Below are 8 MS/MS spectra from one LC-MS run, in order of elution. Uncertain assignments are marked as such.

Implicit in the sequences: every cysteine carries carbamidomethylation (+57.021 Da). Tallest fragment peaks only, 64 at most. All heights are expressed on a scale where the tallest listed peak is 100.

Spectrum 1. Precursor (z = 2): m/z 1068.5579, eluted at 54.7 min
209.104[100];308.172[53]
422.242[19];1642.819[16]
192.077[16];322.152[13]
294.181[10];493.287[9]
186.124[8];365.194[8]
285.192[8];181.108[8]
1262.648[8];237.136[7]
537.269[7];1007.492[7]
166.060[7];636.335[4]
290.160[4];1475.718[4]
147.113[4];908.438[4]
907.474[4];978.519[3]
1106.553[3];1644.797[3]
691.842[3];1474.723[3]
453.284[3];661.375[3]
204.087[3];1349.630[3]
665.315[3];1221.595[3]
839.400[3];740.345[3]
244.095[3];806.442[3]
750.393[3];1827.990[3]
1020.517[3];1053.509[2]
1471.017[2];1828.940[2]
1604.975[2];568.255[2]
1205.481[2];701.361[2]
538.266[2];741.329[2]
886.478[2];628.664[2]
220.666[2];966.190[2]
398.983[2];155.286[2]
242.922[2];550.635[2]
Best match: AHVGKPAPDFHATAVVDGAFK as its M+1 isotope
Confidence in the match: 99%
Monoisotopic mass: 2134.0960 Da
Labelled peaks: {"147.113": "y1", "181.108": "a2", "186.124": "internal-GK", "209.104": "b2", "237.136": "internal-HV", "244.095": "internal-DGA", "285.192": "internal-VGK", "290.160": "b3-H2O", "294.181": "y2", "308.172": "b3", "365.194": "b4", "422.242": "y4", "493.287": "b5", "537.269": "y5", "568.255": "internal-PDFHA", "636.335": "y6", "661.375": "b7", "691.842": "b14-H2O++", "750.393": "b15++", "806.442": "y8", "907.474": "y9", "978.519": "y10", "1020.517": "b10", "1262.648": "y12", "1474.723": "y14", "1475.718": "y14 13C", "1642.819": "y16"}

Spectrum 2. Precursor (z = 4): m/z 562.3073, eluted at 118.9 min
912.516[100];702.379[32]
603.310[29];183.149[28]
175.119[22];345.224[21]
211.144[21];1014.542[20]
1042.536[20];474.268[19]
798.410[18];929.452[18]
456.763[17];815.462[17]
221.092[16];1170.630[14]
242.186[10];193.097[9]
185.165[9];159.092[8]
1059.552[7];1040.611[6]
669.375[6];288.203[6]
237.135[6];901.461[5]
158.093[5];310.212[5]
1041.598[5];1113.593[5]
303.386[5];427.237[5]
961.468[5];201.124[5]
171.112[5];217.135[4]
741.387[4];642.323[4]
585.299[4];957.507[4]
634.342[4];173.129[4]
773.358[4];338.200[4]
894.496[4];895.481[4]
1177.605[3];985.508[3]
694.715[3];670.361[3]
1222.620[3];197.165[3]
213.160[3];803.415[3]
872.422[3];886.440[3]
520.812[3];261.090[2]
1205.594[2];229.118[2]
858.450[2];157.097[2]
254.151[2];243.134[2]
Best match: YGVNRLEEMLKPLVEEGLR as its M+1 isotope
Confidence in the match: 99%
Monoisotopic mass: 2244.1936 Da
Labelled peaks: {"157.097": "internal-GV", "158.093": "y1-NH3", "171.112": "internal-GL", "175.119": "y1", "183.149": "internal-PL-CO", "185.165": "internal-LV-CO", "193.097": "a2", "201.124": "internal-VE-CO", "211.144": "internal-PL", "213.160": "internal-LV", "221.092": "b2", "229.118": "internal-VE", "242.186": "internal-LK", "243.134": "internal-LE", "261.090": "internal-EM", "288.203": "y2", "310.212": "internal-PLV", "345.224": "y3", "456.763": "y8++", "474.268": "y4", "520.812": "y9++", "585.299": "y5-H2O", "603.310": "y5", "694.715": "y18+++", "702.379": "y6", "815.462": "y7", "894.496": "y8-H2O", "895.481": "y8-NH3", "912.516": "y8", "961.468": "b8", "1040.611": "y9", "1177.605": "a10", "1205.594": "b10"}

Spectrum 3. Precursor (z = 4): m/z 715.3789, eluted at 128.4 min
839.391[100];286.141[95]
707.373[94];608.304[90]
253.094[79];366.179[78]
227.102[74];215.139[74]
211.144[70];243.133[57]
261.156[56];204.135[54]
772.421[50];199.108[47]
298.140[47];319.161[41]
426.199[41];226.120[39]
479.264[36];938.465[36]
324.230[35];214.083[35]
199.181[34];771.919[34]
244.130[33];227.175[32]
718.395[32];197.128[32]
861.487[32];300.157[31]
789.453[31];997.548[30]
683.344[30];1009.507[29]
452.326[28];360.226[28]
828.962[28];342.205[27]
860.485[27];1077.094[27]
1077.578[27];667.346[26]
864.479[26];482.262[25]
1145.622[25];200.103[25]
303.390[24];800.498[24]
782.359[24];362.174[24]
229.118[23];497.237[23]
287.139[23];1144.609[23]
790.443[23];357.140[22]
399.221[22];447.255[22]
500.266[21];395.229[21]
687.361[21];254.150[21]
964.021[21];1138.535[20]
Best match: GVEITGFPEAQ[Deamidated]ALGLEVFHAGTALKDGK as its M+2 isotope
Confidence in the match: 60%
Lower-ranked matches: GVEITGFPEAQALGLEVFHAGTALKDGK as its M+3 isotope [30%]
Labelled peaks (first sequence): {"204.135": "y2", "286.141": "b3", "298.140": "internal-PEA", "300.157": "internal-GLE", "319.161": "y3", "342.205": "internal-VEI", "395.229": "y8++", "399.221": "b4", "447.255": "y4", "482.262": "b5-H2O", "500.266": "b5", "771.919": "y15++", "772.421": "y8-NH3", "789.453": "y8", "860.485": "y9", "861.487": "y9 13C", "964.021": "y19++", "997.548": "y10", "1144.609": "y11", "1145.622": "y11 13C"}

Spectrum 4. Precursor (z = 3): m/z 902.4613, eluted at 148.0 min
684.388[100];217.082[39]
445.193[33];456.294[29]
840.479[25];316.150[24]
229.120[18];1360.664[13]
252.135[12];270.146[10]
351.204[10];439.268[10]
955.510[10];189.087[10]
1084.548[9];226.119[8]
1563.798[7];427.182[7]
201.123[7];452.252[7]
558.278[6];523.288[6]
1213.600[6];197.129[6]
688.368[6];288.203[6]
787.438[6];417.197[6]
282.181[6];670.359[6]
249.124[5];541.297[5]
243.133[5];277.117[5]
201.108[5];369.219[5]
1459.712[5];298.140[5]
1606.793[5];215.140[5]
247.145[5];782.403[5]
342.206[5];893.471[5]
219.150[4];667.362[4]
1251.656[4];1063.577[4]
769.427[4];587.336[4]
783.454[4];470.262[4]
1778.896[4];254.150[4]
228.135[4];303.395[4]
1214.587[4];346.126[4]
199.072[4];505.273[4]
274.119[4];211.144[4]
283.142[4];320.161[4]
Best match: SEVEIPATVTAFVFEEDGVPMPALR as its M+1 isotope
Confidence in the match: 99%
Monoisotopic mass: 2703.3466 Da
Labelled peaks: {"189.087": "a2", "197.129": "internal-VP", "199.072": "b2-H2O", "201.123": "internal-TV", "211.144": "internal-IP", "215.140": "internal-EI-CO", "217.082": "b2", "219.150": "internal-FV-CO", "229.120": "internal-EV", "243.133": "internal-EI", "247.145": "internal-FV", "249.124": "internal-FE-CO", "252.135": "internal-PAT-H2O", "254.150": "internal-GVP", "270.146": "internal-PAT", "277.117": "internal-FE", "282.181": "internal-IPA", "288.203": "y2", "298.140": "b3-H2O", "316.150": "b3", "320.161": "internal-TAF", "342.206": "internal-VEI", "417.197": "a4", "427.182": "b4-H2O", "439.268": "y4-NH3", "445.193": "b4", "456.294": "y4", "470.262": "internal-PATVT", "541.297": "internal-PATVTA", "558.278": "b5", "587.336": "y5", "667.362": "y6-NH3", "684.388": "y6", "783.454": "y7", "840.479": "y8", "955.510": "y9", "1084.548": "y10", "1213.600": "y11", "1360.664": "y12", "1459.712": "y13", "1606.793": "y14", "1778.896": "y16"}

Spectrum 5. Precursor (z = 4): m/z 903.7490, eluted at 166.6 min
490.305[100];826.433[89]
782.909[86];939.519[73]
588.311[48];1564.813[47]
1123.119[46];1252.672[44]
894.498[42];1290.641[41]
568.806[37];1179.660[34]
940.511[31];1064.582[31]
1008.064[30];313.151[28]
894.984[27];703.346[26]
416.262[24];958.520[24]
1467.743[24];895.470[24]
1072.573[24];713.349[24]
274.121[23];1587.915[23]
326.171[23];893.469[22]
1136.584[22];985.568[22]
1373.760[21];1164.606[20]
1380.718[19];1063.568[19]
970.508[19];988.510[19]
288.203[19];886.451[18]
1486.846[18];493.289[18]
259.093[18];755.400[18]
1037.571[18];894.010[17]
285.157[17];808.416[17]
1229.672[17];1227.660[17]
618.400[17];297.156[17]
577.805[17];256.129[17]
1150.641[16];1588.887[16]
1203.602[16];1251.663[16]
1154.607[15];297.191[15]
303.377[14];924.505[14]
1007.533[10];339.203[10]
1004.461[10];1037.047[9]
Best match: APAKTEDLIQSVLTEVEAQTIEELKQQKPFVK as its M+1 isotope
Confidence in the match: 90%
Monoisotopic mass: 3609.9505 Da
Labelled peaks: {"259.093": "internal-EE", "297.191": "internal-PAK", "490.305": "y4", "568.806": "b11-H2O++", "577.805": "b11++", "618.400": "y5", "713.349": "b7", "808.416": "b8-H2O", "826.433": "b8", "894.010": "y15++", "939.519": "b9", "958.520": "y16++", "1008.064": "y17++", "1123.119": "y19++", "1154.607": "b11", "1179.660": "y20++", "1587.915": "y13"}

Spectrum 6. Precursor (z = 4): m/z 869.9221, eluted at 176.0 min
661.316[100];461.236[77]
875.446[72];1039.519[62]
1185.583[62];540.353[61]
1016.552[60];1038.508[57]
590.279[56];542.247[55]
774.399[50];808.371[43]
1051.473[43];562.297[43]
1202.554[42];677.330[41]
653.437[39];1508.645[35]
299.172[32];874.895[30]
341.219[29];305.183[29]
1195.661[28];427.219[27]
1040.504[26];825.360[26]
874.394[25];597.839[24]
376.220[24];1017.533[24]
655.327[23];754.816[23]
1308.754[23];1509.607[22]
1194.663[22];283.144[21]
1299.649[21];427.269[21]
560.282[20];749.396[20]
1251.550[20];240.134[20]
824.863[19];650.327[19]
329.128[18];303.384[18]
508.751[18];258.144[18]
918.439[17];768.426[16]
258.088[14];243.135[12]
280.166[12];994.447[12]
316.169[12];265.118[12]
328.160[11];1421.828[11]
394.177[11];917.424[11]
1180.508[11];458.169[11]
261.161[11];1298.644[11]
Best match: FALNNPEMVEGLVLINVNPCAEGWMDWAASK as its M+1 isotope
Confidence in the match: 70%
Lower-ranked matches: FALNNPEMVEGLVLIN[Deamidated]VNPCAEGWMDWAASK [10%]; FALNNPEMVEGLVLINVN[Deamidated]PCAEGWMDWAASK [10%]
Labelled peaks (first sequence): {"299.172": "internal-ALN", "305.183": "y3", "328.160": "internal-NVN", "329.128": "internal-PCA", "341.219": "internal-LIN", "376.220": "y4", "458.169": "internal-PCAE", "560.282": "b5", "562.297": "y5", "677.330": "y6", "754.816": "y13++", "808.371": "y7", "917.424": "b8", "994.447": "y8", "1051.473": "y9", "1180.508": "y10", "1202.554": "b11", "1251.550": "y11", "1508.645": "y13"}

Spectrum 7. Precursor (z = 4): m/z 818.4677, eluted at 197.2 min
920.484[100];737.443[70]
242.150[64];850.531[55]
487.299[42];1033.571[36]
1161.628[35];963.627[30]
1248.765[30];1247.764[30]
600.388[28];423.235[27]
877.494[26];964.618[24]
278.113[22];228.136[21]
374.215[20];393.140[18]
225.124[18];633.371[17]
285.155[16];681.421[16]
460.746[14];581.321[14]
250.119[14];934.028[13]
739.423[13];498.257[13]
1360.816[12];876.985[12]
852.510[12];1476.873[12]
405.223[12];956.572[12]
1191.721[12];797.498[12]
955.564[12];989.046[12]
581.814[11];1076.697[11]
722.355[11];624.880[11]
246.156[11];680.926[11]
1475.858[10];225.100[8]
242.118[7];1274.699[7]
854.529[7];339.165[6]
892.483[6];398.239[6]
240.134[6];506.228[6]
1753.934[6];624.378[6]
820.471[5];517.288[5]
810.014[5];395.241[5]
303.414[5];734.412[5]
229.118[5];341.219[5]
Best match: VVSHPITGEIQLQINYDLGN[Deamidated]LIIHILQAR as its M+2 isotope
Confidence in the match: 45%
Lower-ranked matches: VVSHPITGEIQLQIN[Deamidated]YDLGNLIIHILQAR as its M+2 isotope [25%]; VVSHPITGEIQLQINYDLGNLIIHILQAR as its M+3 isotope [15%]
Labelled peaks (first sequence): {"225.100": "internal-SH", "228.136": "internal-IN", "229.118": "internal-DL", "242.150": "internal-IQ", "246.156": "y2", "250.119": "internal-NY-CO", "278.113": "internal-NY", "374.215": "y3", "393.140": "internal-NYD", "395.241": "a4", "405.223": "b4-H2O", "423.235": "b4", "460.746": "b9++", "487.299": "y4", "498.257": "internal-PITGE", "506.228": "internal-INYD", "517.288": "b10++", "581.321": "b11++", "600.388": "y5", "624.880": "y11++", "633.371": "b6", "681.421": "y12++", "734.412": "b7", "737.443": "y6", "820.471": "y14++", "850.531": "y7", "877.494": "y15++", "920.484": "b9", "934.028": "y16++", "963.627": "y8", "989.046": "y17-H2O++", "1033.571": "b10", "1076.697": "y9", "1161.628": "b11", "1191.721": "y10", "1248.765": "y11", "1274.699": "b12", "1476.873": "y13", "1753.934": "y15"}

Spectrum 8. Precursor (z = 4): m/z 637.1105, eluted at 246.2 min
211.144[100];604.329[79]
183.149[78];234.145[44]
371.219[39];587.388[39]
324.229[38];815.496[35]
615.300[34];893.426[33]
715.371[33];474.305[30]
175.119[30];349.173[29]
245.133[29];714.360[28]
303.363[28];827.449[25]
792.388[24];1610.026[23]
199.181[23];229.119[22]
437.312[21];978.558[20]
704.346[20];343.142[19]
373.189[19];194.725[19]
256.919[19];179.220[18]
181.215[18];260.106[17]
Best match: MLQMLVLPLIISSLVTGMAALDSK as its M+1 isotope
Confidence in the match: 90%
Monoisotopic mass: 2543.4141 Da
Labelled peaks: {"234.145": "y2", "245.133": "b2", "260.106": "internal-GMA", "324.229": "internal-LPL", "349.173": "y3", "373.189": "b3", "437.312": "internal-LPLI", "604.329": "y6", "792.388": "y8", "893.426": "y9"}

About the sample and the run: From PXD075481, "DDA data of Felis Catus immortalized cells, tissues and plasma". The sample was taken from Felis catus. Digested with trypsin. Setup: Q Exactive HF, HCD.